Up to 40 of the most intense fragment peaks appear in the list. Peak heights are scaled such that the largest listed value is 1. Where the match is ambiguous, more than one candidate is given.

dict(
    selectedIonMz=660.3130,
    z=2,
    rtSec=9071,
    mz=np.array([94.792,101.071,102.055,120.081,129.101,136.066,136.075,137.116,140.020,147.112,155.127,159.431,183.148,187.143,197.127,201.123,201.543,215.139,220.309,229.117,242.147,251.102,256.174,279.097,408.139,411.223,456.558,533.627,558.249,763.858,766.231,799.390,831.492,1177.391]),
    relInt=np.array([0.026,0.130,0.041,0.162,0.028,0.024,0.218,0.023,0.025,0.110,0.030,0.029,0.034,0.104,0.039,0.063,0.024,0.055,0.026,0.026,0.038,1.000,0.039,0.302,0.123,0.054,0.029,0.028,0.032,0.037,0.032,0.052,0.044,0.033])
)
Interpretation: DYELQLM(ox)TYK [confident]
Mods: oxidation on M7; Formula: C59H90N12O20S; Bonds covered: 4 of 9; From protein: Microtubule-actin cross-linking factor 1, isoforms 1/2/3/4/5 (MACF1, Q9UPN3); Taxon: Homo sapiens; Observed mass: 1318.611 Da; Order not shown by the fragments: D1-Y2, L4-M7, T8-Y9
Annotation: 147.112 = y1 +K | 411.223 = y3 +TY | 279.097 = b2 +DY | 408.139 = b3 +E | 129.101 = y1-H2O | 251.102 = a2 | 242.147 = internal LQ | 101.071 = imm(Q) | 102.055 = imm(E) | 136.075 = imm(Y)

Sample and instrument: Source organism: Homo sapiens. Recorded for this sample: material: eutopic endometrial stromal cells; clinical group: control (no endometriosis); method: SILAC spike-in standard, Q Exactive LC-MS/MS. Proteolytic enzyme: trypsin. Fragmentation: HCD.